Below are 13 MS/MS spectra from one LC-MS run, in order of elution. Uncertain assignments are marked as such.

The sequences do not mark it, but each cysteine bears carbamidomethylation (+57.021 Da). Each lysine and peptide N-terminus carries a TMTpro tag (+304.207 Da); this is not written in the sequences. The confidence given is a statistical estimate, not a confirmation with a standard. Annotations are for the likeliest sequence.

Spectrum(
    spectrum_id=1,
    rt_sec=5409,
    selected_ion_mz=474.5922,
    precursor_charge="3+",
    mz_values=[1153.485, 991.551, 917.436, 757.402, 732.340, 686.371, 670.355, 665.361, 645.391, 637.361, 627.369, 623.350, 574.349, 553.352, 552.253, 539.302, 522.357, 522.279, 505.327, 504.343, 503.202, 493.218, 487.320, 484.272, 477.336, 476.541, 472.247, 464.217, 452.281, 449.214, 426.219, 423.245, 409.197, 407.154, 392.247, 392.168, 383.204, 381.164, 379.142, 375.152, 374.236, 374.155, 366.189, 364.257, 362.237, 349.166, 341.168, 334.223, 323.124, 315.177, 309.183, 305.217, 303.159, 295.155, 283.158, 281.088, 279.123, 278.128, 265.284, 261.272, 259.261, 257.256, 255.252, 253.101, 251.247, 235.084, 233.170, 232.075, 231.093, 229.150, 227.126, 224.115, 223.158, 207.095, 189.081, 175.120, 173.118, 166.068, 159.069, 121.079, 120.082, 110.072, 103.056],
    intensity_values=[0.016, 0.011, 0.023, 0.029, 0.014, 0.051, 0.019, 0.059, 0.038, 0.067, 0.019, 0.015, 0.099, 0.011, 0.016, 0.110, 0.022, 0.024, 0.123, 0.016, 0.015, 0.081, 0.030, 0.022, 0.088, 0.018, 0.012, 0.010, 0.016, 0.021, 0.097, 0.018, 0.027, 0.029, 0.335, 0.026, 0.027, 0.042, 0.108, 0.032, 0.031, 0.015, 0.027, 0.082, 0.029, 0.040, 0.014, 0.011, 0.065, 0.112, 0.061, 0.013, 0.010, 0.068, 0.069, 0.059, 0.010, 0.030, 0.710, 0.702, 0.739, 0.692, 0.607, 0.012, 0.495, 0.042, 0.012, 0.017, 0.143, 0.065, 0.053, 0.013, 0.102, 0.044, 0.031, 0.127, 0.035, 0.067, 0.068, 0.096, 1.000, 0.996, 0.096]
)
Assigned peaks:
m/z 120.082: imm. F
m/z 110.072: imm. H
m/z 392.247: b1
m/z 175.120: y1
m/z 505.327: b2
m/z 539.302: y4
m/z 379.142: CAF internal
m/z 426.219: y3
m/z 477.336: a2
m/z 364.257: a1
m/z 295.155: y2-17
m/z 637.361: a3
m/z 665.361: b3
m/z 686.371: y5
m/z 487.320: b2-18
m/z 757.402: y6
m/z 409.197: y3-17
m/z 522.279: y4-17
m/z 917.436: y7
Candidate sequences:
- SLCAFLNHR | 95%
Backbone bonds with an ion: 7 of 8 | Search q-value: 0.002

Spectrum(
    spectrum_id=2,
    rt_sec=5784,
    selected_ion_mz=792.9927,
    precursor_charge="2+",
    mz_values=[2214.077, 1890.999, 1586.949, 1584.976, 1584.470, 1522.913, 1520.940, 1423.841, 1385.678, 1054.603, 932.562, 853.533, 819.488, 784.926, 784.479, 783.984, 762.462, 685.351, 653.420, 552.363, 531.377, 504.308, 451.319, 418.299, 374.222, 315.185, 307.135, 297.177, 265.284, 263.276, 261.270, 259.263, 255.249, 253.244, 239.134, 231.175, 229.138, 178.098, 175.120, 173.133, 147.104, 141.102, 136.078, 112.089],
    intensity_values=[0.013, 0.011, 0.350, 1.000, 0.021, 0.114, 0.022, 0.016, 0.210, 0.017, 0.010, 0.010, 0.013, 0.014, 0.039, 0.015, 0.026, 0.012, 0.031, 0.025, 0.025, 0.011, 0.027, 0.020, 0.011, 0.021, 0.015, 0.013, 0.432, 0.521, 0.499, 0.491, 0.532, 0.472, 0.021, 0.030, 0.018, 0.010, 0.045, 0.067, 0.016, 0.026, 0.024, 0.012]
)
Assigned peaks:
m/z 1584.976: precursor
m/z 784.479: precursor-17^2+
m/z 653.420: y3
m/z 451.319: y1
m/z 531.377: b2
m/z 552.363: y2
m/z 418.299: b1
m/z 1054.603: y7
m/z 783.984: precursor-18^2+
m/z 819.488: b5
m/z 853.533: y5
m/z 932.562: b6
Candidate sequences:
- IINSSITTK | 90%
Backbone bonds with an ion: 7 of 8 | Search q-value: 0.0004 | Source protein: T-complex protein 1 subunit gamma (Cct3, G3HG83) | Residues: 155-163

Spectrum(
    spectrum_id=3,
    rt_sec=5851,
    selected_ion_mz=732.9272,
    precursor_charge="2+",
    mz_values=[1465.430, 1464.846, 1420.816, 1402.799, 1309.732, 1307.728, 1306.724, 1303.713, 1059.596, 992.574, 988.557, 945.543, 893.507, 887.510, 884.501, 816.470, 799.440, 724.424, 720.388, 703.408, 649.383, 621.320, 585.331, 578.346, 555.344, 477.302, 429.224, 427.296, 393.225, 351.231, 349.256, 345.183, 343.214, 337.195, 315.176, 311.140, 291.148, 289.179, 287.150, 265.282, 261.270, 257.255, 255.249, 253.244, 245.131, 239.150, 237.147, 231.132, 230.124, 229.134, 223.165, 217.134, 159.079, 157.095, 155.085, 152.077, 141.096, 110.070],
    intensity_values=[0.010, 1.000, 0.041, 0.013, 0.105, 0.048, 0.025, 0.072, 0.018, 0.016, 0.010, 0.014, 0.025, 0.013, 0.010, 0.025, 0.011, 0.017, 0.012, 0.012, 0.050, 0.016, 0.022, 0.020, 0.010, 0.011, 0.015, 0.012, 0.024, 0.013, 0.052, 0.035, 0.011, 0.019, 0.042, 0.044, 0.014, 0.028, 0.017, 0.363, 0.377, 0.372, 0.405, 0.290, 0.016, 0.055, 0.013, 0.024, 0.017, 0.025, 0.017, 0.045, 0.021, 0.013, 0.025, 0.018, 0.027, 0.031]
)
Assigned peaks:
m/z 1464.846: precursor
m/z 649.383: b4
m/z 816.470: y7
m/z 893.507: b6
m/z 578.346: b3
m/z 1059.596: y10
m/z 724.424: precursor-17^2+
m/z 992.574: b7
m/z 887.510: y8
m/z 799.440: y7-17
m/z 477.302: b2
m/z 988.557: y9
Candidate sequences:
- TATAPFVQIGR | 85%
Backbone bonds with an ion: 6 of 10 | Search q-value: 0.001 | Source protein: Transmembrane protein 43 (Tmem43, G3GS14) | Residues: 179-189

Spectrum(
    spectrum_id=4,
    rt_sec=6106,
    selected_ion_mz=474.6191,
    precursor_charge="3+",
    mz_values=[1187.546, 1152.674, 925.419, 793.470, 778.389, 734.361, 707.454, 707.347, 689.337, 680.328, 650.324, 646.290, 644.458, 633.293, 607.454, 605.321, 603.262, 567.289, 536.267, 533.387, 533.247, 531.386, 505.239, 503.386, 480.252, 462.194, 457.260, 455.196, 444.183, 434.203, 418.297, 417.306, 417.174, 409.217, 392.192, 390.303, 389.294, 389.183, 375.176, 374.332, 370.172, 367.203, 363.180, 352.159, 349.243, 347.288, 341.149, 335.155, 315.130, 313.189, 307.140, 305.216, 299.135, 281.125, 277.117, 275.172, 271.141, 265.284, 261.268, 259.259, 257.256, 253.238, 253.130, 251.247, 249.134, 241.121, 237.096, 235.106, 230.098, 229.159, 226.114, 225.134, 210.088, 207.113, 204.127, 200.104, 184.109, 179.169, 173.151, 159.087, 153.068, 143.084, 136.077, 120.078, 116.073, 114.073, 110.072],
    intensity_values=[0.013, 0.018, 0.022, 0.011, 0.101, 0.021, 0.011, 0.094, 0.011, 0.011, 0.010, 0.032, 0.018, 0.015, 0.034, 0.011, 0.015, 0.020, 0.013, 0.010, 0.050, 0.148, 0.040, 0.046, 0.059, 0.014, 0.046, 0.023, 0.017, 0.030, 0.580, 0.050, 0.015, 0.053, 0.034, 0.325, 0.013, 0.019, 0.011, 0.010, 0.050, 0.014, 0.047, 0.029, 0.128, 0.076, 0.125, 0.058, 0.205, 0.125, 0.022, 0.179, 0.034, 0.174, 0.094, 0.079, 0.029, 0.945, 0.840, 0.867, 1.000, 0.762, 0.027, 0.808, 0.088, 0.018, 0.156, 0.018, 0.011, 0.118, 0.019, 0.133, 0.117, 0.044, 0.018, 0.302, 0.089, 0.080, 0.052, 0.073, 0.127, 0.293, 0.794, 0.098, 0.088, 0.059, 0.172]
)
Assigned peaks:
m/z 136.077: imm. Y
m/z 418.297: b1
m/z 390.303: a1
m/z 305.216: whole tag
m/z 531.386: b2
m/z 778.389: y8
m/z 707.347: y7
m/z 480.252: y4
m/z 409.217: y3
m/z 503.386: a2
m/z 392.192: y3-17
m/z 567.289: y5
m/z 644.458: b3
m/z 633.293: y6-17
m/z 689.337: y7-18
m/z 650.324: y6
Candidate sequences:
- LIIAGT(-h2o)SAYAR | 70%

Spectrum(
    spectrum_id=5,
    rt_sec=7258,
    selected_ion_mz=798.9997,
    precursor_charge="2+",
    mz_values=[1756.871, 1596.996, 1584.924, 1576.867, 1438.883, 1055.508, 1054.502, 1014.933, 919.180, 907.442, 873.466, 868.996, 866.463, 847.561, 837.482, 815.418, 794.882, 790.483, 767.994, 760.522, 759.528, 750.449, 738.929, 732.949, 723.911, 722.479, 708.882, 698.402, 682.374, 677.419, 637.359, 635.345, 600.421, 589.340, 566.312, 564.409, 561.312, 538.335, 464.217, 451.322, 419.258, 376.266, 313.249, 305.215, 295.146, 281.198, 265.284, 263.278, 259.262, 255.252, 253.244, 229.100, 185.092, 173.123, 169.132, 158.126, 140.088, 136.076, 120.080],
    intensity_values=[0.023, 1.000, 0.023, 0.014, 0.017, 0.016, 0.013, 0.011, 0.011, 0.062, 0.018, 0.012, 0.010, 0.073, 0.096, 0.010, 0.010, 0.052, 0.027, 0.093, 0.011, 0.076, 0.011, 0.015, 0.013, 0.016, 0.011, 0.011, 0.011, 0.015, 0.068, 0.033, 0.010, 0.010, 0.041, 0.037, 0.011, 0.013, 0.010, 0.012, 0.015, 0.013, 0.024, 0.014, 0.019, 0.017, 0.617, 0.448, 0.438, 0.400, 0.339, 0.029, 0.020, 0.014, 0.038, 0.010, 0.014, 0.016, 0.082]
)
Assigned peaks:
m/z 1596.996: precursor
m/z 837.482: b5
m/z 760.522: y4
m/z 120.080: imm. F
m/z 750.449: b4
m/z 847.561: y5
m/z 637.359: b3
m/z 790.483: precursor-17^2+
m/z 564.409: y2
m/z 419.258: b1
m/z 305.215: whole tag
m/z 538.335: a2
m/z 451.322: y1
Candidate sequences:
- NFALSPVIK | 70%

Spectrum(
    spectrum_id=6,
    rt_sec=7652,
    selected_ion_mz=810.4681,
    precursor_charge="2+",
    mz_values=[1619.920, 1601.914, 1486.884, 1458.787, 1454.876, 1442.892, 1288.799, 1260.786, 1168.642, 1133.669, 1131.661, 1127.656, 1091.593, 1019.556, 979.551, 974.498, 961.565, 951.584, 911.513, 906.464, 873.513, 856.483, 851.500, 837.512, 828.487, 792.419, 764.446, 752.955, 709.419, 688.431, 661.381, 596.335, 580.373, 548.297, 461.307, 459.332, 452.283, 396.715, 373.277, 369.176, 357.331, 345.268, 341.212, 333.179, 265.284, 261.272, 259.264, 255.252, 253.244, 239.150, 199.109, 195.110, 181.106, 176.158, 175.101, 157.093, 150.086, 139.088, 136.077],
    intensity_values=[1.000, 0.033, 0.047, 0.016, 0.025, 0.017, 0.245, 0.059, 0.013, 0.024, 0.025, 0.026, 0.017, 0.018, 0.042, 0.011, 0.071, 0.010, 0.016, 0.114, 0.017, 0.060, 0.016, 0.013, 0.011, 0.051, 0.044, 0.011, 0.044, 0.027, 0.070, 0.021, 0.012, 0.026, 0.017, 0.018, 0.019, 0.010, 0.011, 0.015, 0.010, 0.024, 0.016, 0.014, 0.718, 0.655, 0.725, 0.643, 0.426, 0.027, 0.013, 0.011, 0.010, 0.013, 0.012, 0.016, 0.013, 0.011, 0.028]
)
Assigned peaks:
m/z 1619.920: precursor
m/z 1288.799: b6
m/z 856.483: b5
m/z 1260.786: a6
m/z 1486.884: b8
m/z 709.419: b4
m/z 764.446: y4
m/z 596.335: b3
m/z 452.283: b1
m/z 911.513: y5
m/z 1168.642: y8
m/z 828.487: a5
Candidate sequences:
- FGSLFKPTD | 85%
Backbone bonds with an ion: 6 of 8 | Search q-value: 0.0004

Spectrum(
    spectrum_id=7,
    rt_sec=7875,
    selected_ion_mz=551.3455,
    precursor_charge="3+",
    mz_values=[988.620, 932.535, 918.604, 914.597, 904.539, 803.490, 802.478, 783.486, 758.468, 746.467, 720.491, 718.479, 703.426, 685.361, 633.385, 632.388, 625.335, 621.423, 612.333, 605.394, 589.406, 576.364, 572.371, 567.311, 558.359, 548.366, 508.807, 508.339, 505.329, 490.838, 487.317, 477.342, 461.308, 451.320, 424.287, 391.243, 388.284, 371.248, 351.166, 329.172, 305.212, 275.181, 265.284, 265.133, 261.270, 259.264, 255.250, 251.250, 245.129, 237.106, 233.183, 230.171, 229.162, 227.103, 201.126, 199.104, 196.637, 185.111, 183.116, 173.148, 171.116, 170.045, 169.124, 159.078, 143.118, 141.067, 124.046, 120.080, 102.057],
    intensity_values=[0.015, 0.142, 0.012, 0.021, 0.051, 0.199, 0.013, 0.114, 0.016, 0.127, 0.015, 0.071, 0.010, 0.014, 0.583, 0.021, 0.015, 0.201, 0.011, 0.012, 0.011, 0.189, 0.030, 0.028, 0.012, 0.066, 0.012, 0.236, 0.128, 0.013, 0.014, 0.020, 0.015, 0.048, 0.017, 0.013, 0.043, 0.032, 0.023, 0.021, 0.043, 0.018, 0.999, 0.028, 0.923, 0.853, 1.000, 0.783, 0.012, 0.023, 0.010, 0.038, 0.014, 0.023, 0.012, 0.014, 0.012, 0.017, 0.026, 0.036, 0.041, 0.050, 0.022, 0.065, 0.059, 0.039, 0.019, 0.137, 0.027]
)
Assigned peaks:
m/z 633.385: b4
m/z 508.339: y2
m/z 621.423: y3
m/z 803.490: b6
m/z 576.364: b3
m/z 932.535: b7
m/z 505.329: b2
m/z 746.467: b5
m/z 718.479: a5
m/z 548.366: a3
m/z 904.539: a7
m/z 451.320: y1
m/z 305.212: whole tag
m/z 720.491: y4
m/z 487.317: b2-18
m/z 558.359: b3-18
m/z 605.394: a4
Candidate sequences:
- SLAGIGEVLGK | 99%
Backbone bonds with an ion: 9 of 10 | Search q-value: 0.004

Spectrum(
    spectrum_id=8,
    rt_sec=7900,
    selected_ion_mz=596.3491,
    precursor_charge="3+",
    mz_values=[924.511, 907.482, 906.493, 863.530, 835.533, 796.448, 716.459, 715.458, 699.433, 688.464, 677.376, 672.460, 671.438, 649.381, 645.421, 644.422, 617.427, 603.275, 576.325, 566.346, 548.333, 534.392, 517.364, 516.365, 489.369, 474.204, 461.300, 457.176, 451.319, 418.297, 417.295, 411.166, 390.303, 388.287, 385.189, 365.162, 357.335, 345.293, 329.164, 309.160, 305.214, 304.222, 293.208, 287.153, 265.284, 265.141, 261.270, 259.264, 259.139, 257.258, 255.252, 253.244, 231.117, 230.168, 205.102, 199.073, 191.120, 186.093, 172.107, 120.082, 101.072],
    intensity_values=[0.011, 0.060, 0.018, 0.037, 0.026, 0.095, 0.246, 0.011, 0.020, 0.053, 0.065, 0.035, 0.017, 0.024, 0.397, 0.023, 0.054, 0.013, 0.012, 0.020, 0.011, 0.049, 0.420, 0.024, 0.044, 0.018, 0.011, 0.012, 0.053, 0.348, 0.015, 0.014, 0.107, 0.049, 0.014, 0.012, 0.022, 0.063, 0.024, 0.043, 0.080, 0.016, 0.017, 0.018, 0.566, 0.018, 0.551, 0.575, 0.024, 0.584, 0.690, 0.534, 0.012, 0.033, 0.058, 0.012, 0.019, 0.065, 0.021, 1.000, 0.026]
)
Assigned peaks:
m/z 120.082: imm. F
m/z 517.364: b2
m/z 645.421: b3
m/z 418.297: b1
m/z 716.459: b4
m/z 390.303: a1
m/z 796.448: y4
m/z 305.214: whole tag
m/z 907.482: y5-17
m/z 617.427: a3
m/z 451.319: y1
m/z 688.464: a4
m/z 489.369: a2
m/z 863.530: b5
m/z 835.533: a5
m/z 101.072: imm. Q
m/z 649.381: y3
m/z 699.433: b4-17
m/z 566.346: y2
m/z 906.493: y5-18
m/z 924.511: y5
m/z 548.333: y2-18
Candidate sequences:
- LVQAFQFT(-h2o)DK | 80%
- LVQAFQFTD(-h2o)K | 5%
The doubt is over which residue is modified.

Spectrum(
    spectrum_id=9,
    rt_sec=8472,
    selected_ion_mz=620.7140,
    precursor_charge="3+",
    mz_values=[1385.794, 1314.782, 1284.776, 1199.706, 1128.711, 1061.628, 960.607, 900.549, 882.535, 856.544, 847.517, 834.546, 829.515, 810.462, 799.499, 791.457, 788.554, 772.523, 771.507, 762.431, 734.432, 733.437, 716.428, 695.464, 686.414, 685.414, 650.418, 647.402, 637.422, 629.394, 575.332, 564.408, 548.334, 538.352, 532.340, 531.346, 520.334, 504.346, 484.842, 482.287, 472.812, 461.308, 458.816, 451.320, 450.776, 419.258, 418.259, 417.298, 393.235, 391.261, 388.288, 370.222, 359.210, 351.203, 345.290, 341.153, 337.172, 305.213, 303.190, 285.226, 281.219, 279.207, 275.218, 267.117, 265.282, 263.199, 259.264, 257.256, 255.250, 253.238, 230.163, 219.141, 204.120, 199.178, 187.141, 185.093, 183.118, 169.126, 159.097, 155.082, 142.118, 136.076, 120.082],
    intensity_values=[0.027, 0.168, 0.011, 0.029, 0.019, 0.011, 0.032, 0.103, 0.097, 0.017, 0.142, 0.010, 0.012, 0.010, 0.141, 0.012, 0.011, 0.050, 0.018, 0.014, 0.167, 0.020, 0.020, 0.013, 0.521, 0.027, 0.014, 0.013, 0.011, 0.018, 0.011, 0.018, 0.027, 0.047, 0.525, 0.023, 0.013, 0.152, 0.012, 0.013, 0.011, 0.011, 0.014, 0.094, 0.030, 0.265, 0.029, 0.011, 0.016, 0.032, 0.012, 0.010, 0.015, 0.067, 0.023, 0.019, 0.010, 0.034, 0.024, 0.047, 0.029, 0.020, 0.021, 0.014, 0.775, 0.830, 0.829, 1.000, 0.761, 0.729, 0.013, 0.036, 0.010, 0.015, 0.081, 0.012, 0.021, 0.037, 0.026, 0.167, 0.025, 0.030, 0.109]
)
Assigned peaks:
m/z 532.340: b2
m/z 686.414: b4
m/z 419.258: b1
m/z 734.432: y4
m/z 504.346: a2
m/z 847.517: y5
m/z 799.499: b5
m/z 900.549: b6
m/z 882.535: b6-18
m/z 451.320: y1
m/z 538.352: y2
m/z 305.213: whole tag
m/z 960.607: y6
m/z 391.261: a1
m/z 716.428: y4-18
m/z 771.507: a5
m/z 629.394: b3
m/z 359.210: y4-17^2+
m/z 520.334: y2-18
m/z 829.515: y5-18
m/z 637.422: y3
Candidate sequences:
- NIPGITLLN(-nh3)VSK | 40%

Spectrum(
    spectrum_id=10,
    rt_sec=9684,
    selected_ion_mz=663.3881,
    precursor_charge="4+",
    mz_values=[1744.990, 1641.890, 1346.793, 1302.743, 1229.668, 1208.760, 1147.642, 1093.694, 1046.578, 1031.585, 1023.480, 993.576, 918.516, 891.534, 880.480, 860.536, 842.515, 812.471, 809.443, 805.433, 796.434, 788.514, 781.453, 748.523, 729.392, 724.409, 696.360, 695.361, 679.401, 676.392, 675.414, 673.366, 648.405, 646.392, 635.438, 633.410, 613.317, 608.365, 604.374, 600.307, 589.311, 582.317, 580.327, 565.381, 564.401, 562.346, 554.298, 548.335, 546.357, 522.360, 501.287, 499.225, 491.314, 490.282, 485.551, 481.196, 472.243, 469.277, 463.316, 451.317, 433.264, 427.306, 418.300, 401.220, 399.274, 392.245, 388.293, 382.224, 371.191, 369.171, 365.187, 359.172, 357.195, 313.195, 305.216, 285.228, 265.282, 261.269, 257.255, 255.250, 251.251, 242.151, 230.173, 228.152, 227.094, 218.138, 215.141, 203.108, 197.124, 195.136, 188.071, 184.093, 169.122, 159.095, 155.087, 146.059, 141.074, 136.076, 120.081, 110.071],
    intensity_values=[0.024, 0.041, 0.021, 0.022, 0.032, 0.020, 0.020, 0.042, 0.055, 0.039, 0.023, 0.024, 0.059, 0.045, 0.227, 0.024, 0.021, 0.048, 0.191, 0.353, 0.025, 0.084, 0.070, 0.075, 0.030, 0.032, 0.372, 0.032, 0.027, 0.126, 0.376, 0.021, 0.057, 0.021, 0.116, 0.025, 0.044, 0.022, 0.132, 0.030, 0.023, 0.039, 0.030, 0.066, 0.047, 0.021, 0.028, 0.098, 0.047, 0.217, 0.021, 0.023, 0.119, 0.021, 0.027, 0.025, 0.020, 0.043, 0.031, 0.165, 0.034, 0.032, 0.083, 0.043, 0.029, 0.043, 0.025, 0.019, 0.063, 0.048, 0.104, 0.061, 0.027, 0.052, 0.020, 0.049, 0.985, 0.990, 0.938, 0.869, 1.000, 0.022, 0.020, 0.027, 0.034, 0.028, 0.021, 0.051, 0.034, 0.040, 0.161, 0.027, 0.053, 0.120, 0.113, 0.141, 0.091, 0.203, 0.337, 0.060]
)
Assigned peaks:
m/z 805.433: b5
m/z 120.081: imm. F
m/z 522.360: y2
m/z 451.317: y1
m/z 676.392: b4
m/z 491.314: b2
m/z 635.438: y3
m/z 548.335: b3
m/z 748.523: y4
m/z 918.516: b6
m/z 1046.578: b7
m/z 392.245: b1
m/z 1229.668: b9-17
m/z 463.316: a2
m/z 305.216: whole tag
Candidate sequences:
- SVGQELQVTGPFNLQLIAK | 99%
Backbone bonds with an ion: 11 of 18 | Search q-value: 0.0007

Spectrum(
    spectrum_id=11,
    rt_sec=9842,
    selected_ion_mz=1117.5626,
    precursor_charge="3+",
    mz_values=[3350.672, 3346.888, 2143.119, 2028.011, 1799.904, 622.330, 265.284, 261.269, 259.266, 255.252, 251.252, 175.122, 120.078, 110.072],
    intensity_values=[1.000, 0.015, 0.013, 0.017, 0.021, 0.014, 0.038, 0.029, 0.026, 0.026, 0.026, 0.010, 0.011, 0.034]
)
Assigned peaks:
m/z 3350.672: precursor
m/z 110.072: imm. H
m/z 1799.904: b13
m/z 622.330: b8^2+
m/z 120.078: imm. F
m/z 175.122: y1
Candidate sequences:
- DNFPTNLHPMSQLSAAITALNSESNFAR | 60%

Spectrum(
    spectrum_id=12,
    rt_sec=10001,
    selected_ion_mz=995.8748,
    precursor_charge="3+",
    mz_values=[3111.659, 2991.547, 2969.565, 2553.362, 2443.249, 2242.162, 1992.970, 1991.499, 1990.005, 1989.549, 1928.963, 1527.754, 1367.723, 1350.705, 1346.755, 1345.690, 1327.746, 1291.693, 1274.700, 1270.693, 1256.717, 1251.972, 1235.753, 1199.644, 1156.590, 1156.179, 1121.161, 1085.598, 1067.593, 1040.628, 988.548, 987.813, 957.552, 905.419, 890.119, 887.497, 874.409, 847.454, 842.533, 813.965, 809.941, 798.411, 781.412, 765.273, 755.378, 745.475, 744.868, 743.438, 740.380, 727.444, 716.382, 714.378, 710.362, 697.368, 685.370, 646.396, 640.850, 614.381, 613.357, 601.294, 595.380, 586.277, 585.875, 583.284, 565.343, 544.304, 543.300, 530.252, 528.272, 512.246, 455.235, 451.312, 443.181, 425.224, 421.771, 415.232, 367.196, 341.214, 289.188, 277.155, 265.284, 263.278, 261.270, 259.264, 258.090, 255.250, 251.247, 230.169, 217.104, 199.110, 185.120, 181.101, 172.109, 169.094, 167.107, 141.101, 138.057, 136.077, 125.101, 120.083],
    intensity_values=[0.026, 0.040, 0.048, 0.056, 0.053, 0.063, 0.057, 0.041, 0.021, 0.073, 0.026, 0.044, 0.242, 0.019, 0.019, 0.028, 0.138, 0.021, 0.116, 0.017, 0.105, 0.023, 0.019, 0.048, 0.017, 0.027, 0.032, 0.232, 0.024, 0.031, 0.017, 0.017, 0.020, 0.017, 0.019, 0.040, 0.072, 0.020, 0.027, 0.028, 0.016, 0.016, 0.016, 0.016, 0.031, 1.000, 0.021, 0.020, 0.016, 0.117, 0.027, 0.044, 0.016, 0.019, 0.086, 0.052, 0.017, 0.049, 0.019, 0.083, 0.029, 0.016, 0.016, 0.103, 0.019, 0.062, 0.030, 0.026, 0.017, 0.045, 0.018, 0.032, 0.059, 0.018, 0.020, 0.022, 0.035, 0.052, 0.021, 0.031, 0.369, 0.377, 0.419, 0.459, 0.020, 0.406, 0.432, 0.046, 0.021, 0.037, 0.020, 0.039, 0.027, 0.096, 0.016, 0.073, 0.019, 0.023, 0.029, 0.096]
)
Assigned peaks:
m/z 745.475: b4
m/z 1367.723: y9
m/z 1085.598: y6
m/z 1327.746: b10-18
m/z 1256.717: b9-18
m/z 120.083: imm. F
m/z 601.294: PPTFSA internal
m/z 614.381: y2
m/z 1199.644: y7
m/z 1527.754: y10
m/z 887.497: y4
m/z 451.312: y1
m/z 1040.628: b7
m/z 755.378: y10-18^2+
m/z 543.300: y6^2+
m/z 842.533: b5
m/z 1928.963: y14-17
m/z 1067.593: y6-18
m/z 136.077: imm. Y
m/z 1350.705: y9-17
m/z 1270.693: y8
m/z 988.548: y5
Candidate sequences:
- LDIVPPTFSALCPANPTCIYK | 99%
Backbone bonds with an ion: 12 of 20 | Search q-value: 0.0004

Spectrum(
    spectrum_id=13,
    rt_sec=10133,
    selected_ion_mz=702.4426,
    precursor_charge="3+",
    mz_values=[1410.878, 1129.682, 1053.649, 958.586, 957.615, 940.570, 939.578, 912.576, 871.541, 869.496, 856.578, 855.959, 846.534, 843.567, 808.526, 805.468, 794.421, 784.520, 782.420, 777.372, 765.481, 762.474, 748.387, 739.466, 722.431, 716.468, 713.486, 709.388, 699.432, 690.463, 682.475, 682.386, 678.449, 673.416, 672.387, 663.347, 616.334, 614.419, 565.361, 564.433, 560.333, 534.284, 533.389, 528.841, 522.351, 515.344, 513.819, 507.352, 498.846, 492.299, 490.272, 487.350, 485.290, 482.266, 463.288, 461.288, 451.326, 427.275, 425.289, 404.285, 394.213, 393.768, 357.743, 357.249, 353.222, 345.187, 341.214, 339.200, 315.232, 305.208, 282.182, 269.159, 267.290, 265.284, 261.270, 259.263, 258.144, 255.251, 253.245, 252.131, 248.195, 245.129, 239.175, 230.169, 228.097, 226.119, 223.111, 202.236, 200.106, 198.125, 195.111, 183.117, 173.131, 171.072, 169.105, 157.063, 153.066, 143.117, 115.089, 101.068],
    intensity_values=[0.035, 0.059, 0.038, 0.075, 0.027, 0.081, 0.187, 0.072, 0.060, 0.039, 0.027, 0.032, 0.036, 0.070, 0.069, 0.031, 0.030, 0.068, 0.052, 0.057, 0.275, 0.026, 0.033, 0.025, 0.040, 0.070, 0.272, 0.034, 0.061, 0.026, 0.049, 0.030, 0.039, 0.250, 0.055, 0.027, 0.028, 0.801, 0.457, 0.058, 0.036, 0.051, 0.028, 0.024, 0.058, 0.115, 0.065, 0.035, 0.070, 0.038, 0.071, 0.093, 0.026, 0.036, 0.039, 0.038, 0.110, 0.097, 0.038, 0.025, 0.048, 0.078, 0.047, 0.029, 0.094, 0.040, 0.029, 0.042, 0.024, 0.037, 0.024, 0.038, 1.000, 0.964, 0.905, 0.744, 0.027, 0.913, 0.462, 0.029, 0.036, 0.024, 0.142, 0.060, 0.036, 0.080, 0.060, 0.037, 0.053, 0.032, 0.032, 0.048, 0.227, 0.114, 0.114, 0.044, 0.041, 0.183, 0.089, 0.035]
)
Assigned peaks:
m/z 614.419: b3
m/z 565.361: y3
m/z 765.481: y5
m/z 713.486: b4
m/z 515.344: b2
m/z 451.326: y1
m/z 487.350: a2
m/z 940.570: b7-18
m/z 958.586: b7
m/z 784.520: b5
m/z 871.541: b6
m/z 678.449: y4
m/z 1053.649: b8-18
m/z 846.534: y6-18
m/z 258.144: VAS internal
Candidate sequences:
- PLVVASSLGLVSLGGK | 99%
Backbone bonds with an ion: 10 of 15 | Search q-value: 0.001

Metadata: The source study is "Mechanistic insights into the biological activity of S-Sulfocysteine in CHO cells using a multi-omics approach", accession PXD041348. Sample organism: Cricetulus griseus. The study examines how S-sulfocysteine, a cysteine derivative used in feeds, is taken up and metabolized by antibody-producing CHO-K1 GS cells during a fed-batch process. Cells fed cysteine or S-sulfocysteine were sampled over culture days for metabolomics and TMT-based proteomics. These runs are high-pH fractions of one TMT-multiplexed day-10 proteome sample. Recorded for this sample: run type: fraction series; strain: CHO-K1 GS; material: cells; extract: tryptic peptides, high pH reversed-phase fraction; fraction: fraction 4. The digesting enzyme was trypsin. Instrument = timsTOF Pro.